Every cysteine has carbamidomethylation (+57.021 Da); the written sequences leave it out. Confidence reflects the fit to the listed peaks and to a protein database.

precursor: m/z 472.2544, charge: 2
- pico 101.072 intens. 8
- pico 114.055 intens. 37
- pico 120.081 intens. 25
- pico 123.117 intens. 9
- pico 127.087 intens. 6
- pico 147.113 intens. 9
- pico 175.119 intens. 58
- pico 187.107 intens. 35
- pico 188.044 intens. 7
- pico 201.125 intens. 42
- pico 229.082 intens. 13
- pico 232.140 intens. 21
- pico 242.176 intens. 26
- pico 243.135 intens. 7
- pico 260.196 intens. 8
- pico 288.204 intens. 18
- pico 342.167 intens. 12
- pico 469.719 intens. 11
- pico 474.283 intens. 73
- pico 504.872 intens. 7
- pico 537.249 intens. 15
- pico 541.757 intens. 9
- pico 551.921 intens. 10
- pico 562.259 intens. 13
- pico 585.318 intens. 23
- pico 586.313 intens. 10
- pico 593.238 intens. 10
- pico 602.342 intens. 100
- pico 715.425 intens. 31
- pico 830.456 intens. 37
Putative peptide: [+42.0106]-ADLQWIR [99%]
Precursor mass error: +2.0 ppm | Share of listed intensity explained: 59% | Bond coverage: 6 of 6 | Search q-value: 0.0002 | Taxon: Ramazzottius varieornatus
Fragment matches: 175.119 (y1) | 288.204 (y2) | 474.283 (y3) | 602.342 (y4) | 715.425 (y5) | 830.456 (y6) | 114.055 (b1) | 229.082 (b2) | 342.167 (b3) | 585.318 (y4-17) | 101.072 (imm(Q))

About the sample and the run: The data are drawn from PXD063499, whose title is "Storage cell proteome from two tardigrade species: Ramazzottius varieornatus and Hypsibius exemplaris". The study's record names Ramazzottius varieornatus and Hypsibius exemplaris. The sample: material: storage cells; treatment: starved 48 h. Digestion: trypsin. Instrument = Orbitrap Exploris 480; fragmentation = HCD.